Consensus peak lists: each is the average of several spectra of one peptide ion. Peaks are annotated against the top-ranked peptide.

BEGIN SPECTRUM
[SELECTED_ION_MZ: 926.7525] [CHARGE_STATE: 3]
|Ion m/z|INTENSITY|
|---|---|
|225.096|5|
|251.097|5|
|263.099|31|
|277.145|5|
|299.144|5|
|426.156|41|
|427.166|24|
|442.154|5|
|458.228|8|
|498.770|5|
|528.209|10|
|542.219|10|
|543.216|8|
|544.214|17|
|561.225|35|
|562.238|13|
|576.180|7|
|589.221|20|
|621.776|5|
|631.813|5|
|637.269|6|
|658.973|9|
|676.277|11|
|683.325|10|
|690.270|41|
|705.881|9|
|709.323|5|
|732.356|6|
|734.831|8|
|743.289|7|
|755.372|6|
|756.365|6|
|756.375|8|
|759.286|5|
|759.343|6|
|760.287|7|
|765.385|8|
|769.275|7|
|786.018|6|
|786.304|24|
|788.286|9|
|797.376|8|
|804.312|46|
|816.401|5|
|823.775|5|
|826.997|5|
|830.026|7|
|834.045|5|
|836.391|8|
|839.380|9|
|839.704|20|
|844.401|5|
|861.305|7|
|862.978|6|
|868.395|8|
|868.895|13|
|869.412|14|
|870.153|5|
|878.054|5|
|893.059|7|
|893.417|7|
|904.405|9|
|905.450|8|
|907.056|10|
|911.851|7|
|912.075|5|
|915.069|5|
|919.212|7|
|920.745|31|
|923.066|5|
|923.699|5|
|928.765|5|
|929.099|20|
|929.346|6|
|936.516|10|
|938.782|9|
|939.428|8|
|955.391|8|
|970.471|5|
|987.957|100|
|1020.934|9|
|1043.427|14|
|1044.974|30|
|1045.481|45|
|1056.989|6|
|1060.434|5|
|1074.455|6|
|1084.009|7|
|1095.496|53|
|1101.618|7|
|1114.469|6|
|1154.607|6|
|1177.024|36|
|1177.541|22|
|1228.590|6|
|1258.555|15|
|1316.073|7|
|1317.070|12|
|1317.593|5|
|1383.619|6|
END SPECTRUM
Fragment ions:
ion	m/z
y6	755.372
y7 +N	869.412
y8 +T	970.471
y15^2+	759.343
y17^2+ +AF	868.395
y19^2+ +AA	939.428
y20^2+ +P	987.957
y21^2+ +N	1044.974
y22^2+ +T	1095.496
y23^2+ +Y	1177.024
y24^2+ +Y	1258.555
y24^3+	839.380
y25^2+ +D	1316.073
b2 +FD	263.099
b3 +Y	426.156
b4 +Y	589.221
b5 +T	690.270
b6 +N	804.312
b9 +PAA	1043.427
b10 +A	1114.469
b6-H2O	786.304
a4	561.225
precursor-H2O^3+	920.745
internal SH	225.096
internal DYY	442.154
internal PAAAF	458.228
internal YYTN	542.219
b3 isotope	427.166
a4 isotope	562.238
y6 isotope	756.365
y24^3+ isotope	839.704
y17^2+ isotope	868.895
y21^2+ isotope	1045.481
y23^2+ isotope	1177.541
Call: FDYYTNPAAAFTSSSGGATNPTWSHK (0.99)
PTMs: none
Bonds covered: 13 of 25
Order not shown by the fragments: T12-A18, P21-K26

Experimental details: Species: Zea mays. Precursors were fragmented using CID.